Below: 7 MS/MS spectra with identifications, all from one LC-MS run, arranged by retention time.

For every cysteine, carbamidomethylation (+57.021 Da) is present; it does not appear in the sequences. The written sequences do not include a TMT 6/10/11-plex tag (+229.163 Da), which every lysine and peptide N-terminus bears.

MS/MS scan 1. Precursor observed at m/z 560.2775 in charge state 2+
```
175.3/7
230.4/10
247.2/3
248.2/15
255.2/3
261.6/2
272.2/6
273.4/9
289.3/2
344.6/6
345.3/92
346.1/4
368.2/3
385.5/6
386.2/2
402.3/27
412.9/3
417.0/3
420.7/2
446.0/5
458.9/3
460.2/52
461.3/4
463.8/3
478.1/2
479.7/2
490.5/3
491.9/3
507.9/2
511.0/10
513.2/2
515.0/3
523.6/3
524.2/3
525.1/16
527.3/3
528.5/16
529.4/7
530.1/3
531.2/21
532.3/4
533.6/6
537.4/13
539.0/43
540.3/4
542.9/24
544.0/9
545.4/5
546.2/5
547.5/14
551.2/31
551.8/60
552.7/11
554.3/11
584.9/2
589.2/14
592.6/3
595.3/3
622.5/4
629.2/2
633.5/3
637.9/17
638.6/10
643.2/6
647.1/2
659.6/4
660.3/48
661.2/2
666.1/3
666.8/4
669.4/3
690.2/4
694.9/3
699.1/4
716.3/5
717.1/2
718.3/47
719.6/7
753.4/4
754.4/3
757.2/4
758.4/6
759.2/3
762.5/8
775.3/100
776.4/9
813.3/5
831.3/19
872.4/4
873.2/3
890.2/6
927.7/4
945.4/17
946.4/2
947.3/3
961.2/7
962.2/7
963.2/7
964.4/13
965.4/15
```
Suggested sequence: N(deam)DEELNR
Certainty: confident, 99%
Runners-up: none in contention
Assignments: {"y(1)": 175.3, "y(2)": 289.3, "y(3)": 402.3, "y(4)": 531.2, "y(5)": 660.3, "y(6)": 775.3, "b(1)": 345.3, "b(2)": 460.2, "b(3)": 589.2, "b(4)": 718.3, "b(5)": 831.3, "b(6)": 945.4, "b(5)-H2O": 813.3, "parent-H2O 2+": 551.2, "b(2) iso1": 461.3, "y(4) iso1": 532.3, "y(5) iso1": 661.2, "y(6) iso1": 776.4, "b(6) iso1": 946.4}

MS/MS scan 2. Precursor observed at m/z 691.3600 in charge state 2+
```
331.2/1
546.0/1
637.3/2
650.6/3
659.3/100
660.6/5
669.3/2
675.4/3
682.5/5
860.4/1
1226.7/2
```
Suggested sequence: TTNWQTM(ox)VR
Certainty: fairly confident, 90%
Runners-up: none in contention
Assignments: {"b(1)": 331.2, "b(5)": 860.4, "parent-H2O 2+": 682.5}

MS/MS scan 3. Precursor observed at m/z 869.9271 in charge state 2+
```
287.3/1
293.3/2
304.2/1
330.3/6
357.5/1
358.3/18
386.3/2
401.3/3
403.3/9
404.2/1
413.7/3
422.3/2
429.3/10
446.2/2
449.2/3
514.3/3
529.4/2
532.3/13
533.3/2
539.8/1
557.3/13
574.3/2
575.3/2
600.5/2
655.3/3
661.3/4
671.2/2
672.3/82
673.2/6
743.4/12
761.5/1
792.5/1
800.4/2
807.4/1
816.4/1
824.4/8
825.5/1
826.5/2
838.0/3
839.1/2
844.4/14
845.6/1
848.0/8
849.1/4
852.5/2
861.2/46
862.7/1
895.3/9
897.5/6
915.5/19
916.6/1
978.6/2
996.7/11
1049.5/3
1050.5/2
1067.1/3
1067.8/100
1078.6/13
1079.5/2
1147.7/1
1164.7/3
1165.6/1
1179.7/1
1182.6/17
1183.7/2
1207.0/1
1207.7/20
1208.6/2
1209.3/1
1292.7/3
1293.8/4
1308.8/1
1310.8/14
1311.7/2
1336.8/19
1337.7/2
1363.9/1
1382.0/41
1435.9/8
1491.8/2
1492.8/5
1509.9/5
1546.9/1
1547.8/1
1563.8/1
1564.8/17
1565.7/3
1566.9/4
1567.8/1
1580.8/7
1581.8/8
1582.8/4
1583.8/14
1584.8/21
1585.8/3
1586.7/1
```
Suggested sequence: QAQDATAYEQ(deam)VER
Certainty: confident, 99%
Runners-up: none in contention
Assignments: {"y(3)": 403.3, "y(4)": 532.3, "y(5)": 661.3, "y(6)": 824.4, "y(7)": 895.3, "y(8)": 996.7, "y(9)": 1067.8, "y(10)": 1182.6, "y(11)": 1310.8, "y(12)": 1382.0, "b(1)": 358.3, "b(2)": 429.3, "b(3)": 557.3, "b(4)": 672.3, "b(5)": 743.4, "b(6)": 844.4, "b(7)": 915.5, "b(8)": 1078.6, "b(9)": 1207.7, "b(10)": 1336.8, "b(11)": 1435.9, "b(12)": 1564.8, "y(4)-H2O": 514.3, "y(9)-H2O": 1049.5, "y(10)-H2O": 1164.7, "y(11)-H2O": 1292.7, "b(4)-NH3": 655.3, "b(6)-H2O": 826.5, "b(7)-H2O": 897.5, "a(1)": 330.3, "a(2)": 401.3, "a(3)": 529.4, "parent-H2O 2+": 861.2, "y(3) iso1": 404.2, "y(4) iso1": 533.3, "b(4) iso1": 673.2, "y(6) iso1": 825.5, "b(7) iso1": 916.6, "b(8) iso1": 1079.5, "y(10) iso1": 1183.7, "b(9) iso1": 1208.6, "y(11) iso1": 1311.7, "b(10) iso1": 1337.7, "b(12) iso1": 1565.7}

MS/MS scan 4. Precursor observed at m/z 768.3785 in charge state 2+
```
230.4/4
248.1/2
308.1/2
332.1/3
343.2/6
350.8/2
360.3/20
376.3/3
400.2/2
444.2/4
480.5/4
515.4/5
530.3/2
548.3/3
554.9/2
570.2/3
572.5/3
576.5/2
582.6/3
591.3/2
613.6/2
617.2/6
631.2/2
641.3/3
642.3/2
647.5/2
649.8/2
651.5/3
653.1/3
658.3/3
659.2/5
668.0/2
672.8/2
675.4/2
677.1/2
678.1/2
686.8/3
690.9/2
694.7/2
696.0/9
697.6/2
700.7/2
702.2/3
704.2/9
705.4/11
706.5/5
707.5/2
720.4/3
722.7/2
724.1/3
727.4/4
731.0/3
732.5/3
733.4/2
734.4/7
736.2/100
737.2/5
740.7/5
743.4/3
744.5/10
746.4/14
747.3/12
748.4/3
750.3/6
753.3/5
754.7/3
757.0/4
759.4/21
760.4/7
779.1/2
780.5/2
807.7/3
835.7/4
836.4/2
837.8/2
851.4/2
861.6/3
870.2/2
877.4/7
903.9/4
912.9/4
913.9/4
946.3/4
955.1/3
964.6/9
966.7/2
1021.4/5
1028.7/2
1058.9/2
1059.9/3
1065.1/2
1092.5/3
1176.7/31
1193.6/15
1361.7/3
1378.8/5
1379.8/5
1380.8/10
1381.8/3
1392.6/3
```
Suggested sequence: ITACAMSPN(deam)GQR
Certainty: confident, 99%
Runners-up: none in contention
Assignments: {"y(3)": 360.3, "y(6)": 659.2, "y(9)": 1021.4, "y(10)": 1092.5, "y(11)": 1193.6, "b(2)": 444.2, "b(3)": 515.4, "b(4)": 675.4, "b(5)": 746.4, "b(6)": 877.4, "b(7)": 964.6, "b(9)": 1176.7, "b(11)": 1361.7, "y(6)-H2O": 641.3, "parent-H2O 2+": 759.4}

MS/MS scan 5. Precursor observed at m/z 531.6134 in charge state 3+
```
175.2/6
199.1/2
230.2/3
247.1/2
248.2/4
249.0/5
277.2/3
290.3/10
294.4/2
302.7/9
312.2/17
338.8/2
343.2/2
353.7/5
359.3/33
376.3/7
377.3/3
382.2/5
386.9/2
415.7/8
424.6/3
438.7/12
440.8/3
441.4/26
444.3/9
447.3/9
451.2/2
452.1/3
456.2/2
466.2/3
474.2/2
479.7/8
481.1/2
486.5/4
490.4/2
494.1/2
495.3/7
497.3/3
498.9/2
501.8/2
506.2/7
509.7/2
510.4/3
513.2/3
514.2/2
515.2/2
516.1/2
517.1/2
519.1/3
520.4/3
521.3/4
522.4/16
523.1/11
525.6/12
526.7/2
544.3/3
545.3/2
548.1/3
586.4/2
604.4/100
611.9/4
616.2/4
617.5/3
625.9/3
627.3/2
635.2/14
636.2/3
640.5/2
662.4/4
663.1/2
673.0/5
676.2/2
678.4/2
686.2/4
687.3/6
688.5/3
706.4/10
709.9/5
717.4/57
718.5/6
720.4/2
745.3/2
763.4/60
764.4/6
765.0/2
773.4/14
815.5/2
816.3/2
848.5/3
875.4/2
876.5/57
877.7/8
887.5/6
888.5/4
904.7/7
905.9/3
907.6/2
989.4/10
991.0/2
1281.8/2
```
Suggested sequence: FQ(deam)EAGIIYEHR
Certainty: confident, 99%
Runners-up: none in contention
Assignments: {"y(1)": 175.2, "y(2)": 312.2, "y(3)": 441.4, "y(4)": 604.4, "y(4) 2+": 302.7, "y(5)": 717.4, "y(5) 2+": 359.3, "y(6) 2+": 415.7, "y(7)": 887.5, "y(7) 2+": 444.3, "y(8) 2+": 479.7, "y(9) 2+": 544.3, "b(2)": 506.2, "b(3)": 635.2, "b(4)": 706.4, "b(5)": 763.4, "b(5) 2+": 382.2, "b(6)": 876.5, "b(6) 2+": 438.7, "b(7)": 989.4, "b(7) 2+": 495.3, "b(10) 2+": 709.9, "parent-H2O 3+": 525.6, "b(3) iso1": 636.2, "y(5) iso1": 718.5, "b(5) iso1": 764.4, "b(6) iso1": 877.7, "y(7) iso1": 888.5}

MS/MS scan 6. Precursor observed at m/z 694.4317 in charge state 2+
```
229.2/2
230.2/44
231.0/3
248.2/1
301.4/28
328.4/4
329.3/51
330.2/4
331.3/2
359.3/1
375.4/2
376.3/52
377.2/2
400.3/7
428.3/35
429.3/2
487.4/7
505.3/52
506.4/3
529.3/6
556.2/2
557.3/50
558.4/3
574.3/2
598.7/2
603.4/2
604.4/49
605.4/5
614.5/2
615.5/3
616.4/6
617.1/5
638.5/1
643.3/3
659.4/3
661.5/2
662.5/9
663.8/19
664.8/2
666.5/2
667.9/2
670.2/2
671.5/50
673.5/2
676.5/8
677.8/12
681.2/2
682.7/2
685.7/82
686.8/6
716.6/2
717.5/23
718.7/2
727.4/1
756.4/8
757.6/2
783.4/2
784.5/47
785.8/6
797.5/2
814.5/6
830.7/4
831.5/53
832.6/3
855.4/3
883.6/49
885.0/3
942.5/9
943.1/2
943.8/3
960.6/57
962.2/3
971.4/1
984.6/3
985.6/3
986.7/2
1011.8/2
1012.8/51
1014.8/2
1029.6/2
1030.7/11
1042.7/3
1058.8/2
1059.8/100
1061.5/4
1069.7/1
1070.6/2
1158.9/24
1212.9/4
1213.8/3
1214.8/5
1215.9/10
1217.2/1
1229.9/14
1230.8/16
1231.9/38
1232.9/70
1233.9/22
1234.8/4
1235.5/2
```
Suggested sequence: VVENLVQ(deam)K
Certainty: confident, 99%
Runners-up: none in contention
Assignments: {"y(1)": 376.3, "y(2)": 505.3, "y(3)": 604.4, "y(4)": 717.5, "y(5)": 831.5, "y(6)": 960.6, "y(7)": 1059.8, "b(1)": 329.3, "b(2)": 428.3, "b(3)": 557.3, "b(4)": 671.5, "b(5)": 784.5, "b(6)": 883.6, "y(2)-H2O": 487.4, "y(5)-NH3": 814.5, "y(6)-H2O": 942.5, "y(7)-NH3": 1042.7, "a(1)": 301.4, "a(2)": 400.3, "a(3)": 529.3, "a(5)": 756.4, "a(7)": 984.6, "parent-H2O 2+": 685.7, "y(1) iso1": 377.2, "b(2) iso1": 429.3, "y(2) iso1": 506.4, "b(3) iso1": 558.4, "y(3) iso1": 605.4, "y(4) iso1": 718.7, "y(5) iso1": 832.6}

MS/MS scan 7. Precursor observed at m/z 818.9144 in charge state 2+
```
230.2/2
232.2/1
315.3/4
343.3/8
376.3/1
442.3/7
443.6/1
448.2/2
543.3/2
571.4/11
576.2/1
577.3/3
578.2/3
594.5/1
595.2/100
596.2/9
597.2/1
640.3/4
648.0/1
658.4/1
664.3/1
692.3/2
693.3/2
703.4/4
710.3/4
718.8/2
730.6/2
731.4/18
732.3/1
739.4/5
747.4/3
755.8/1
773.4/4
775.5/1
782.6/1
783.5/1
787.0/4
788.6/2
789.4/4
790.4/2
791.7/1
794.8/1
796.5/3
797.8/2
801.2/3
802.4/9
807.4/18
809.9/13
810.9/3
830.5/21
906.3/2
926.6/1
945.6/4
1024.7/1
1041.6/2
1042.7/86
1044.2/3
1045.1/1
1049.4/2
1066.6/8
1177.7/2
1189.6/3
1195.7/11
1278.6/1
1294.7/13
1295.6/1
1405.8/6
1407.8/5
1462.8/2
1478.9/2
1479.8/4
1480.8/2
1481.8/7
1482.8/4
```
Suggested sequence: IVECVPN(deam)FSEGR
Certainty: confident, 99%
Runners-up: none in contention
Assignments: {"y(4)": 448.2, "y(5)": 595.2, "y(6)": 710.3, "y(7)": 807.4, "y(9)": 1066.6, "y(10)": 1195.7, "y(11)": 1294.7, "b(1)": 343.3, "b(2)": 442.3, "b(3)": 571.4, "b(4)": 731.4, "b(5)": 830.5, "b(7)": 1042.7, "b(8)": 1189.6, "b(10)": 1405.8, "y(5)-H2O": 577.3, "y(7)-H2O": 789.4, "a(1)": 315.3, "a(3)": 543.3, "a(4)": 703.4, "a(5)": 802.4, "parent-H2O 2+": 809.9, "y(5) iso1": 596.2, "b(4) iso1": 732.3, "y(11) iso1": 1295.6}

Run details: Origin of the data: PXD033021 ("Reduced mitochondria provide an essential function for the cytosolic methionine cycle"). Sample organism: Paratrimastix pyriformis. Digestion enzyme: trypsin. Acquired on Orbitrap Fusion with CID. MS2 resolution: low (0.5 m/z tolerance).